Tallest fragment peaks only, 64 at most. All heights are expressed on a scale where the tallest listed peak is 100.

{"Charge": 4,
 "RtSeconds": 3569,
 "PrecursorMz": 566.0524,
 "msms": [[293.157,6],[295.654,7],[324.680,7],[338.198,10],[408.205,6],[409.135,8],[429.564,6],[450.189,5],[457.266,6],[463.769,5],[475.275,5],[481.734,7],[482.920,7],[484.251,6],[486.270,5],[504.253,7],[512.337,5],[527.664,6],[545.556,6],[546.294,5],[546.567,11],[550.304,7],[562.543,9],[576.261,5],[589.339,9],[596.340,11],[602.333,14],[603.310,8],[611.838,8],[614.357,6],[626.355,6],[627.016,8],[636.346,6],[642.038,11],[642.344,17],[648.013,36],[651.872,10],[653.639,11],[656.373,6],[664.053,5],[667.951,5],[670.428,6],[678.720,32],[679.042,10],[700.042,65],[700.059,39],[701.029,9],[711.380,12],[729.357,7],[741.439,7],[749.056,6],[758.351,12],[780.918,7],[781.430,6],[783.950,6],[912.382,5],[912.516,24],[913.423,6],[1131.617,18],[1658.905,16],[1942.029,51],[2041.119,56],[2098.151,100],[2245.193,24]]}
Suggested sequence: YGVNRLEEM(ox)LKPLVEEGLR
Estimated confidence: likely
Measured neutral mass: 2260.180 Da
Explained peaks: {"y5-H2O^2": 293.157, "b5^2": 295.654, "b7-NH3^2": 408.205, "b12^3": 482.920, "y16^4": 486.270, "y5": 603.310, "y11-NH3^2": 642.344, "y16^3": 648.013, "y18^3": 700.042, "y8": 912.516, "b14": 1658.905, "y16": 1942.029, "y17": 2041.119, "y18": 2098.151}

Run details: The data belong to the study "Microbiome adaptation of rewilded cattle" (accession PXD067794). Taxonomy: Bos taurus. The sample: material: feces; setting: rewilded free-ranging herd, forest and coastal foraging; extract: microbial cell protein, in-gel tryptic digest. Digest: trypsin. The spectra were recorded on timsTOF Pro.